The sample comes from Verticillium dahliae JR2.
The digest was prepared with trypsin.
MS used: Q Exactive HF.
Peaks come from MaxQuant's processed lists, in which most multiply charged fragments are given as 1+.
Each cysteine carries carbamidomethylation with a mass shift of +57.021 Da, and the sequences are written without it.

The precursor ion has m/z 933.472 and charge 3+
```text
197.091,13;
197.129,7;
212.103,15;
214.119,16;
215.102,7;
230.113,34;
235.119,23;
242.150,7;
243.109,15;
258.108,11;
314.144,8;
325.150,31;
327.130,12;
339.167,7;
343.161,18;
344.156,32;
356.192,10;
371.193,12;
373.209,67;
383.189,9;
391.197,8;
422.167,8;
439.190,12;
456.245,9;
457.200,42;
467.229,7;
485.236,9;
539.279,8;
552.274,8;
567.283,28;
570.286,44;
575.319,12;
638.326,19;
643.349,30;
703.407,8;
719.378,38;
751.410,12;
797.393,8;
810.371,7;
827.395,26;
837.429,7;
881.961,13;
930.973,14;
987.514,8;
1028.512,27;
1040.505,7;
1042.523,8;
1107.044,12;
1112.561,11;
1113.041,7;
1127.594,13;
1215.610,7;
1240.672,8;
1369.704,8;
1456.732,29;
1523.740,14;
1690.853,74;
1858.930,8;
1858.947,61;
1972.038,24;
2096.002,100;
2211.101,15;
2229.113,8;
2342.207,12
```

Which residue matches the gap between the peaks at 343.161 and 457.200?
The gap comes to 114.039. The residue that fits is asparagine (N), residue mass 114.043.

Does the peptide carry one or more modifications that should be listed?
Yes, the peptide has acetylation on the N-terminus.

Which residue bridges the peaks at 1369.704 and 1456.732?
A residue mass of 87.032, that of serine (S), matches the observed gap of 87.028.

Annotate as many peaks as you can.
y3+ at 373.209 | y5+ at 567.283 | y6+ at 638.326 | y7+ at 751.410 | y9+ at 1028.512 | y10+ at 1127.594 | y11+ at 1240.672 | y12+ at 1369.704 | y13+ at 1456.732 | y14++ at 797.393 | y15+ at 1690.853 | y17+ at 1858.947 | y18+ at 1972.038 | y20+ at 2229.113 | y21+ at 2342.207 | b2+ at 215.102 | b3+ at 343.161 | b4+ at 457.200 | b5+ at 570.286 | b7+ at 827.395 | y15-NH3++ at 837.429 | y19-NH3++ at 1042.523 | y20-H2O+ at 2211.101 | b2-H2O+ at 197.091 | b3-H2O+ at 325.150 | b4-H2O+ at 439.190 | b5-H2O+ at 552.274 | b7-NH3+ at 810.371 | int. TQ-H2O at 212.103 | int. VN at 214.119 | int. TQ at 230.113 | int. PH at 235.119 | int. LQ at 242.150 | int. QN at 243.109 | int. QE at 258.108 | int. TQN at 344.156 | int. QNL at 356.192 | int. LQE at 371.193 | int. NYI at 391.197 | int. ELVN at 456.245 | int. NLQE at 485.236

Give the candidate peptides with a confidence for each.
(ac)-ATQNLQELPAPHSELVNYIAGHPEK
Chance of being right: 99%